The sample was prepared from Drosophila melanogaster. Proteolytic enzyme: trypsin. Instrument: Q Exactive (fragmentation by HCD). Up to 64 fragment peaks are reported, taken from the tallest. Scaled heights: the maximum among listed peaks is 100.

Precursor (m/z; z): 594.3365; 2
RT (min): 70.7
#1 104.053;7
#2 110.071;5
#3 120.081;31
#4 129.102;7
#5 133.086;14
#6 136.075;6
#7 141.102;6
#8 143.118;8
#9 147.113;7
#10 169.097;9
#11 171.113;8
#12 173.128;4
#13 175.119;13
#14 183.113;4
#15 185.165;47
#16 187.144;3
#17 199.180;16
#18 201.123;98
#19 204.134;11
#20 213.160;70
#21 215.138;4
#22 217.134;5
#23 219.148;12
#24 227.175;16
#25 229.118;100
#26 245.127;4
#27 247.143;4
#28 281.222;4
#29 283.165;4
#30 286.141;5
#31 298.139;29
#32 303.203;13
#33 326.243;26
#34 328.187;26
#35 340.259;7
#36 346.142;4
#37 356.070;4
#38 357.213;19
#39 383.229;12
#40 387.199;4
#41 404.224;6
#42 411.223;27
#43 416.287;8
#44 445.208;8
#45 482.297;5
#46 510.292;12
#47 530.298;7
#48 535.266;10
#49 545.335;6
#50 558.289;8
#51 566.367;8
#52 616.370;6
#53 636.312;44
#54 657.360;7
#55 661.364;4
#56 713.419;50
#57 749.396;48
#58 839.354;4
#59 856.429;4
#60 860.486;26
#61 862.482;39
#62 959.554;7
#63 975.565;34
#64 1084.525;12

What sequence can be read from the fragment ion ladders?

At charge 2+, a precursor m/z of 594.3365 gives a neutral mass of 1186.658 Da.

y series, C-terminal residue first, counted from water plus a proton (19.018):
y1 147.113: +128.095 = K
y2 204.134: +57.021 = G
y3 303.203: +99.069 = V
y4 416.287: +113.084 = L/I
y5 545.335: +129.048 = E
y6 616.370: +71.035 = A
y7 713.419: +97.049 = P
y8 860.486: +147.067 = F
y9 959.554: +99.068 = V
Subtract the last y ion from the whole peptide (MH+): 228.11 = a gap (could be D + L/I, or E + V, or M + P, in either order)

b-ion ladder, read starting at the N-terminus, from a single proton (1.007):
b2 229.118: +228.111 = a gap (could be D + L/I, or E + V, or M + P, in either order)
b3 328.187: +99.069 = V

From these steps alone: (228.111 Da)VFPAELVGK. L = Leu or Ile.

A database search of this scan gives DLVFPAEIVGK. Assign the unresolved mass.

DL accounts for the 228.111 gap (calc. 228.111).
Peptide mass: 1186.660 Da (calculated).

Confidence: confident, 99%
Assigned peaks: 120.08 imm F, 129.10 y1-H2O+, 147.11 y1+, 201.12 a2+, 204.13 y2+, 229.12 b2+, 298.14 internal PAE, 303.20 y3+, 328.19 b3+, 357.21 y7++, 411.22 internal PAEI, 416.29 y4+, 445.21 internal FPAE, 510.29 internal PAEIV, 545.34 y5+, 616.37 y6+, 713.42 y7+, 860.49 y8+, 959.55 y9+